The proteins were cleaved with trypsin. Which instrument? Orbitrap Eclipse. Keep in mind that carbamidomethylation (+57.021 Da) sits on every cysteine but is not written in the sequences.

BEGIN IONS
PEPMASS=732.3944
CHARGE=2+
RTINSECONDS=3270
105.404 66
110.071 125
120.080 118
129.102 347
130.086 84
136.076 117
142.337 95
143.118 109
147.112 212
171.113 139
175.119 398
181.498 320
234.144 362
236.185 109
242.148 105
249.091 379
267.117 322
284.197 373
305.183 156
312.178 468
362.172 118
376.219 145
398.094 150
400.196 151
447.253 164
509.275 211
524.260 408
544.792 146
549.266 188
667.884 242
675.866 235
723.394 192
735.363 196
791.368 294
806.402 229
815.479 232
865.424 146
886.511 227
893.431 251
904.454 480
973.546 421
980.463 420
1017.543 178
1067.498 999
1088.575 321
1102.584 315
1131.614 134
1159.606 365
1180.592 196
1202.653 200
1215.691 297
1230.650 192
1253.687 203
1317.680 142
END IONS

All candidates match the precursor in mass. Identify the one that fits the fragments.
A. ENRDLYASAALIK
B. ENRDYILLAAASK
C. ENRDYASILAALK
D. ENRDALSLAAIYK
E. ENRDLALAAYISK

B fits best.

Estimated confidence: confident
Fragment assignments: 904.454 is b7, 1159.606 is b10, 234.144 is y2, 129.102 is y1-H2O, 1088.575 is b9, 791.368 is b6, 667.884 is y12(2+), 147.112 is y1, 509.275 is b8(2+), 1202.653 is a11, 723.394 is precursor-H2O(2+), 1230.650 is b11, 1017.543 is b8, 447.253 is y5, 305.183 is y3, 400.196 is b3, 544.792 is b9(2+), 376.219 is y4, 1317.680 is b12, 1131.614 is a10, 136.076 is Imm-Y, 130.086 is y1-NH3